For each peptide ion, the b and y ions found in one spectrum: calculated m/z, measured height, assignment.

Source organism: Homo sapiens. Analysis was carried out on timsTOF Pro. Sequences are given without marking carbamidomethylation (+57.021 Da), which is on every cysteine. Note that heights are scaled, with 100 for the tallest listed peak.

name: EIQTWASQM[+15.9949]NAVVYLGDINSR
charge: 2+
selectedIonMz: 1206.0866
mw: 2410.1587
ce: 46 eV
m_z: [262.151,472.240,489.278,604.305,661.326,729.357,774.410,1036.542,1205.526,1206.648,1637.763]
I: [74,80,33,83,73,61,88,64,100,79,44]
annotation: ["y2","b4","y4","y5","y6","b6","y7","y9","b10","y11","b14"]

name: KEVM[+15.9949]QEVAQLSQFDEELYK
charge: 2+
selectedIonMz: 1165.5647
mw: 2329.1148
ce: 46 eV
m_z: [504.249,552.303,632.307,761.350,796.372,860.418,943.441,1158.531]
I: [75,85,41,75,100,14,54,12]
annotation: ["b4","y4","b5","b6","y6","b7","y7","y9"]

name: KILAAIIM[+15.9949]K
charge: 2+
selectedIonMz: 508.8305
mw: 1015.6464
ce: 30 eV
m_z: [294.148,355.270,407.232,426.307,497.345,520.316,591.353,610.429,662.391,723.513,775.475,870.548,888.559]
I: [41,26,100,19,17,55,27,44,66,30,77,26,16]
annotation: ["y2","b3","y3","b4","b5","y4","y5","b6","y6","b7","y7","b8","y8"]

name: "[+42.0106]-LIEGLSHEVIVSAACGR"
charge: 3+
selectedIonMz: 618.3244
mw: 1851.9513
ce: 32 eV
m_z: [392.171,398.229,455.250,461.237,463.208,510.772,534.245,567.314,599.803,621.277,643.320,699.862,720.346,728.372,792.894,833.430,849.436,921.468,932.498,1020.536,1061.541,1133.620,1285.632]
I: [43,32,44,66,50,38,41,27,57,66,24,48,100,51,48,17,22,16,22,31,18,36,29]
annotation: ["y3","b3","b4","b8²⁺","y4","b9²⁺","y5","b10²⁺","y11²⁺","y6","y12²⁺","y13²⁺","y7","y14²⁺","y15²⁺","y8","y16²⁺","b8","y9","b9","y10","b10","y12"]

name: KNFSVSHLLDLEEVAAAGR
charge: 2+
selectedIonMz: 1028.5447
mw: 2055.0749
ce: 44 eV
m_z: [374.215,390.214,445.252,544.320,576.314,663.346,673.363,800.405,802.405,913.489,915.489,1026.573,1030.516,1141.600,1143.600,1480.775]
I: [54,24,62,64,100,24,47,48,48,24,26,33,93,23,78,36]
annotation: ["y4","b3","y5","y6","b5","b6","y7","b7","y8","b8","y9","b9","y10","b10","y11","y14"]